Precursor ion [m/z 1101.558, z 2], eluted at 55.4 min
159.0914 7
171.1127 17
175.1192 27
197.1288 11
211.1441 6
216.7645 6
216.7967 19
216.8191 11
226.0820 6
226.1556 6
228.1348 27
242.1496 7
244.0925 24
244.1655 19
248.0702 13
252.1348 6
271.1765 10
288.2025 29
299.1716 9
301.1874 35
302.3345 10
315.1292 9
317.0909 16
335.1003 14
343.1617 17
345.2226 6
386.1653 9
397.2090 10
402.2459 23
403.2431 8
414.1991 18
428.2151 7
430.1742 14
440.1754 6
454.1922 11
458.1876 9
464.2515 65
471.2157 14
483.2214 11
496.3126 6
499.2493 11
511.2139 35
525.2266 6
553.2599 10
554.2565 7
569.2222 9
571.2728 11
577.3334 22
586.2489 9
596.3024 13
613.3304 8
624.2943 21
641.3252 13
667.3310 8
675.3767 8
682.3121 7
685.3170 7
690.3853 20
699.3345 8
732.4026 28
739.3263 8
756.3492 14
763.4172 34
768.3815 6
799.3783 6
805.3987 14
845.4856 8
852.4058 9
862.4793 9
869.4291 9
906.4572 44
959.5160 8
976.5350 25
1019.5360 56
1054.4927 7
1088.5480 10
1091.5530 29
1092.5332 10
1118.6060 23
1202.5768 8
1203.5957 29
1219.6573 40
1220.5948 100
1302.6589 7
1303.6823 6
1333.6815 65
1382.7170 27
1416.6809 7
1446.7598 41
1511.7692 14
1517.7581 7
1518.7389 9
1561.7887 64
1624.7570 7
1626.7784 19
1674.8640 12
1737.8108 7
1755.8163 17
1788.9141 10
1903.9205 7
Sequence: AVGADNLDLIEDNVWIYGPK (very strong)
Elemental formula: C100H152N24O32; Cleavages seen: 17 of 19; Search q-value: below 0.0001; Measured neutral mass: 2201.101 Da
Ion assignments: 159.0914 [imm(W)], 171.1127 [b2+], 226.1556 [y2-H2O+], 228.1348 [b3+], 244.0925 [internal GAD], 244.1655 [y2+], 271.1765 [a4+], 299.1716 [b4+], 301.1874 [y3+], 343.1617 [internal DNL], 414.1991 [b5+], 458.1876 [internal DNLD], 464.2515 [y4+], 511.2139 [b6-NH3+], 577.3334 [y5+], 613.3304 [a7+], 624.2943 [b7-NH3+], 641.3252 [b7+], 739.3263 [b8-NH3+], 756.3492 [b8+], 763.4172 [y6+], 852.4058 [b9-NH3+], 862.4793 [y7+], 869.4291 [b9+], 976.5350 [y8+], 1091.5530 [y9+], 1202.5768 [y10-H2O+], 1220.5948 [y10+], 1333.6815 [y11+], 1446.7598 [y12+], 1561.7887 [y13+], 1674.8640 [y14+], 1788.9141 [y15+], 1903.9205 [y16+]

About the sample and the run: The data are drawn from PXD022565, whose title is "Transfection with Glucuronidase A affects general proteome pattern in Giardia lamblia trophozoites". Source organism: Giardia duodenalis assemblage B. Recorded for this sample: strain: WBC6; material: trophozoites; genotype: wild type (untransfected); medium: modified TYI-S-33. The digestion used trypsin. Data were collected with HCD fragmentation on Q Exactive HF.